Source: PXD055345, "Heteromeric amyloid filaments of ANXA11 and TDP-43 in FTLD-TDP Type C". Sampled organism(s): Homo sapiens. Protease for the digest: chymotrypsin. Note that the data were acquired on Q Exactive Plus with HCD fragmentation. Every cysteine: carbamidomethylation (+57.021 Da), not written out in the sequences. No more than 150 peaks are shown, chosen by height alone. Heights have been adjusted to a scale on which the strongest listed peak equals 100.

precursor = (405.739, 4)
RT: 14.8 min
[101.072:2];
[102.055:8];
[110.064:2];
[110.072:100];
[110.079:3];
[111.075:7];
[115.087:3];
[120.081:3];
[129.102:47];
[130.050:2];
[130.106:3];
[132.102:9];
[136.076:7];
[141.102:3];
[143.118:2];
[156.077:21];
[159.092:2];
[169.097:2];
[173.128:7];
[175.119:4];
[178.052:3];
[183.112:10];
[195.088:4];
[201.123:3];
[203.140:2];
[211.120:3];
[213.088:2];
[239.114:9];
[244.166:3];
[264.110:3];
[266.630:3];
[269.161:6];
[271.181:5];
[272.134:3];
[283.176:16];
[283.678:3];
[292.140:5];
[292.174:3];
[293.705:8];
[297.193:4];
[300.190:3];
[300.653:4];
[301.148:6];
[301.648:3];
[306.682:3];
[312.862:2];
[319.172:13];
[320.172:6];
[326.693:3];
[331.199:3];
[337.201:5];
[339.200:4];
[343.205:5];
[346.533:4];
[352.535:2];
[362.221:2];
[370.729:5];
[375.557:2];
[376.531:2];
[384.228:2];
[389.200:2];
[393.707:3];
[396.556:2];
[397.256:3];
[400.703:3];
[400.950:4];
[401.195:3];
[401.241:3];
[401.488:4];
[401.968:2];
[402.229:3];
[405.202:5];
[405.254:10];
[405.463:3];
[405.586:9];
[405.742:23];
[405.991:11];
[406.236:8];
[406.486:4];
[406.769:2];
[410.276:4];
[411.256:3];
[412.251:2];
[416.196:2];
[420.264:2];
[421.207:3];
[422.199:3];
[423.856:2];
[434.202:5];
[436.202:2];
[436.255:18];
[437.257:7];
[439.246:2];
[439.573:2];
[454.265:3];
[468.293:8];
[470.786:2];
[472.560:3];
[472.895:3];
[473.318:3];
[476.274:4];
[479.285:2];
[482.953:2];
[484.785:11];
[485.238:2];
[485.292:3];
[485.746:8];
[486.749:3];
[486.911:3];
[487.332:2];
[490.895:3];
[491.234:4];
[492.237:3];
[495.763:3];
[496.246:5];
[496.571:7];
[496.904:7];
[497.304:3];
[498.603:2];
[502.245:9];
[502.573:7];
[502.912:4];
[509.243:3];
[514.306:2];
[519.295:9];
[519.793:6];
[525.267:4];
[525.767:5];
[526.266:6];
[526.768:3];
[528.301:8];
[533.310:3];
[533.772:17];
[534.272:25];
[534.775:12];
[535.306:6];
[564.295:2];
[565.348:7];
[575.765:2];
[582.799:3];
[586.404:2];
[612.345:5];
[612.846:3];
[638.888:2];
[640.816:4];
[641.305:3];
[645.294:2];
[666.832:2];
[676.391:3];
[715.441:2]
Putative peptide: RARVEKVESPAKIH (confident)
Intensity explained: 35%; Bond coverage: 9 of 13; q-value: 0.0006; Protein's organism: Homo sapiens; Observed mass: 1618.927 Da; Residues the ladder does not order: R1-E5
Interpreted peaks: 156.077 (y1); 269.161 (y2); 397.256 (y3); 468.293 (y4); 565.348 (y5); 283.176 (y5++); 326.693 (y6++); 306.682 (b5++); 370.729 (b6++); 420.264 (b7++); 484.785 (b8++); 528.301 (b9++); 352.535 (b9+++); 612.345 (b11++); 676.391 (b12++); 211.120 (b2-NH3); 362.221 (b6-NH3++); 411.256 (b7-H2O++); 476.274 (b8-NH3++); 519.295 (b9-H2O++); 405.742 (prec++++); 297.193 (int. PAK); 410.276 (int. PAKI); 102.055 (E immonium); 110.072 (H immonium); 111.075 (H immonium M+1); 283.678 (y5++ M+1); 405.991 (prec++++ M+1); 519.793 (b9-H2O++ M+1); 612.846 (b11++ M+1)